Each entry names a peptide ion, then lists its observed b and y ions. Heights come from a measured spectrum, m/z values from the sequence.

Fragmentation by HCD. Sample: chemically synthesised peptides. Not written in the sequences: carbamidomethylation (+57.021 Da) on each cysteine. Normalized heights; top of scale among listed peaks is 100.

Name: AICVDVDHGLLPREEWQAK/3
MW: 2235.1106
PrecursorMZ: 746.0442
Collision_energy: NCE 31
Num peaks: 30
147.1128 17 y1
185.1284 26 b2
218.1499 17 y2
345.1591 48 b3
346.2085 5 y3
522.2671 8 y8++
532.2878 8 y4
559.2545 4 b5
578.8091 3 y9++
635.3511 4 y10++
658.3229 3 b6
661.3304 3 y5
663.8619 16 y11++
723.8798 8 b13++
732.3913 84 y12++
789.9048 38 y13++
839.4390 35 y14++
896.9525 99 y15++
910.4088 3 b8
945.9620 4 b16++
946.4741 70 y7
1009.9913 7 b17++
1026.5020 100 y17++
1043.5269 26 y8
1045.5099 7 b18++
1156.6110 9 y9
1193.5983 3 b11
1269.6949 6 y10
1326.7164 16 y11
1463.7754 6 y12

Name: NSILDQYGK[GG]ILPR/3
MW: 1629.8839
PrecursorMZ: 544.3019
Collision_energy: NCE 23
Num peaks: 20
175.1190 2 y1
202.0822 25 b2
272.1717 18 y2
315.1663 21 b3
370.7425 3 y5++
385.2558 15 y3
399.2532 7 y6++
428.2504 4 b4
480.7849 2 y7++
498.3398 13 y4
543.2773 2 b5
567.2829 3 b9++
602.3276 28 y9++
658.8697 100 y10++
671.3359 2 b6
715.4117 76 y11++
740.4777 3 y5
758.9277 15 y12++
797.4992 6 y6
960.5625 3 y7

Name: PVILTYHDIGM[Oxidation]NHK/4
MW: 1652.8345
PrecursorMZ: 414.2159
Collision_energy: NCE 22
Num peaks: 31
147.1128 4 y1
197.1284 35 b2
284.1717 1 y2
301.6394 2 y5++
310.2125 11 b3
323.1520 19 y8+++
358.1814 13 y6++
377.5064 5 y9+++
398.2146 76 y3
411.1890 5 y10+++
412.7369 6 b7++
415.6949 15 y7++
423.2966 7 b4
448.8837 13 y11+++
470.2504 12 b8++
484.2244 41 y8++
486.5784 38 y12+++
503.2502 3 b13+++
519.6012 10 y13+++
524.3442 8 b5
526.7924 1 b9++
545.2501 2 y4
555.3031 9 b10++
565.7560 20 y9++
602.2715 10 y5
616.2798 89 y10++
672.8219 100 y11++
687.4076 1 b6
715.3556 4 y6
729.3639 10 y12++
830.3825 5 y7

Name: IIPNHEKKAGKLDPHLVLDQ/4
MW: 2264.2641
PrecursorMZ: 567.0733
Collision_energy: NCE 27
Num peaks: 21
147.0764 64 y1
227.1754 55 b2
262.1034 37 y2
375.1874 12 y3
411.2294 2 y7++
474.2558 8 y4
482.2805 1 b13+++
587.3399 2 y5
598.0125 9 b16+++
608.8617 1 b11++
610.0074 2 y16+++
631.0353 15 b17+++
648.0217 2 y17+++
680.3726 100 y18+++
707.0723 25 b19+++
718.0673 3 y19+++
722.9172 18 b13++
781.4567 1 y14++
821.4516 10 y7
845.9780 1 y15++
914.5074 3 y16++

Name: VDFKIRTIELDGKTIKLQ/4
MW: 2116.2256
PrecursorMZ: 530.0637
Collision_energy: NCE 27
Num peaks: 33
147.0764 24 y1
215.1026 26 b2
260.1605 7 y2
301.6972 8 y5++
362.1711 2 b3
365.7447 3 y6++
380.2292 2 b6++
388.2554 12 y3
394.2554 100 y7++
451.7689 2 y8++
490.2660 1 b4
501.3395 13 y4
505.6349 3 y13+++
505.9558 5 b13+++
508.3109 5 y9++
539.6384 7 b14+++
543.3296 13 y14+++
551.8164 8 b9++
572.8323 3 y10++
577.3331 3 b15+++
586.0279 18 y15+++
602.3872 37 y5
608.3585 3 b10++
620.0314 3 b16+++
629.3743 11 y11++
635.0507 93 y16+++
657.7261 13 b17+++
665.8719 88 b11++
673.3930 91 y17+++
694.3826 7 b12++
758.4301 10 b13++
902.5306 1 y8
973.5829 1 b8

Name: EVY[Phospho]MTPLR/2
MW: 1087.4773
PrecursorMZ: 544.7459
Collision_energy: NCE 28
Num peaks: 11
175.1190 12 y1
229.1183 13 b2
288.2030 4 y2
385.2558 100 y3
430.6904 18 y6++
472.1479 4 b3
480.2246 11 y7++
486.3035 50 y4
617.3439 34 y5
860.3736 86 y6
959.4420 3 y7

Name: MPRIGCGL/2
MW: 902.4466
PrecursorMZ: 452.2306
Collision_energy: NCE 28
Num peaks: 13
132.1019 11 y1
189.1234 13 y2
349.1540 3 y3
358.1725 2 b6++
385.2016 5 b3
386.7104 25 y7++
406.1755 1 y4
498.2857 4 b4
519.2595 2 y5
555.3072 6 b5
675.3607 12 y6
715.3378 14 b6
772.4134 100 y7

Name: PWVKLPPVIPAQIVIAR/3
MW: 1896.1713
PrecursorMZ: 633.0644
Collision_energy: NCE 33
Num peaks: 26
175.1190 6 y1
246.1561 2 y2
284.1393 14 b2
350.2292 1 y6++
359.2401 6 y3
361.2234 4 b6++
383.2078 6 b3
409.7498 5 b7++
434.2742 32 y8++
458.3085 14 y4
459.2840 19 b8++
490.8162 3 y9++
511.3027 6 b4
515.8260 3 b9++
571.3926 16 y5
624.3868 18 b5
637.4032 4 y12++
699.4512 21 y6
721.4396 3 b6
770.4883 19 y7
867.5411 100 y8
917.5607 21 b8
980.6251 4 y9
1030.6448 14 b9
1176.7463 1 y11
1273.7991 2 y12

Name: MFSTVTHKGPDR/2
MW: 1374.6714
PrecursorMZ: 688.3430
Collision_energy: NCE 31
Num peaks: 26
175.1190 44 y1
279.1162 36 b2
355.1906 7 y6++
366.1482 12 b3
387.1987 11 y3
405.7145 13 y7++
444.2201 77 y4
455.2487 10 y8++
467.1959 5 b4
505.7725 19 y9++
549.2885 67 y10++
566.2643 4 b5
572.3151 44 y5
601.2872 1 b11++
622.8228 44 y11++
667.3120 4 b6
709.3740 53 y6
804.3709 10 b7
810.4217 100 y7
909.4901 30 y8
932.4658 23 b8
989.4873 6 b9
1010.5378 24 y9
1097.5698 70 y10
1201.5670 17 b11
1244.6382 11 y11

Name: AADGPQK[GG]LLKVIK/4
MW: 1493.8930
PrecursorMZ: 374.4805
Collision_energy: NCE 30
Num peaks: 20
143.0815 68 b2
147.1128 100 y1
258.1085 8 b3
260.1969 62 y2
300.7258 9 y5++
315.1299 19 b4
359.2653 37 y3
394.2640 47 y9+++
413.2712 25 y10+++
450.2697 8 b12+++
451.6135 6 y11+++
478.3368 32 y7++
487.3603 41 y4
542.3661 9 y8++
590.8925 80 y9++
600.4443 48 y5
619.4032 60 y10++
676.9166 22 y11++
713.5284 32 y6
955.6663 8 y7

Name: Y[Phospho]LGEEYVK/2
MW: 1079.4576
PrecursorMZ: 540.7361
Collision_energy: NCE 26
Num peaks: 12
147.1128 7 y1
246.1812 4 y2
357.1210 11 b2
409.2445 4 y3
414.1425 2 b3
419.2213 2 y7++
538.2871 6 y4
667.3297 4 y5
724.3512 100 y6
835.2910 1 b6
837.4352 7 y7
934.3594 1 b7

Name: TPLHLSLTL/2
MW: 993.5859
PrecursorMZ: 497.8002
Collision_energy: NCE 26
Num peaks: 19
132.1019 90 y1
199.1077 5 b2
233.1496 100 y2
312.1918 3 b3
325.1870 6 b6++
346.2336 3 y3
381.7291 18 b7++
432.2529 40 b8++
433.2657 4 y4
447.2764 8 y8++
449.2507 11 b4
546.3497 3 y5
562.3348 25 b5
649.3668 36 b6
683.4086 2 y6
762.4509 76 b7
796.4927 5 y7
863.4985 72 b8
893.5455 5 y8

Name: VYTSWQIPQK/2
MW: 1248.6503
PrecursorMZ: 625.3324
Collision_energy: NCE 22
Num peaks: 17
147.1128 4 y1
263.1390 43 b2
364.1867 14 b3
372.2242 61 y3
400.2267 2 y6++
485.3082 12 y4
494.2665 12 y8++
575.7982 8 y9++
613.3668 14 y5
637.2980 2 b5
765.3566 6 b6
799.4461 22 y6
878.4407 18 b7
886.4781 33 y7
987.5258 100 y8
1103.5520 2 b9
1150.5891 8 y9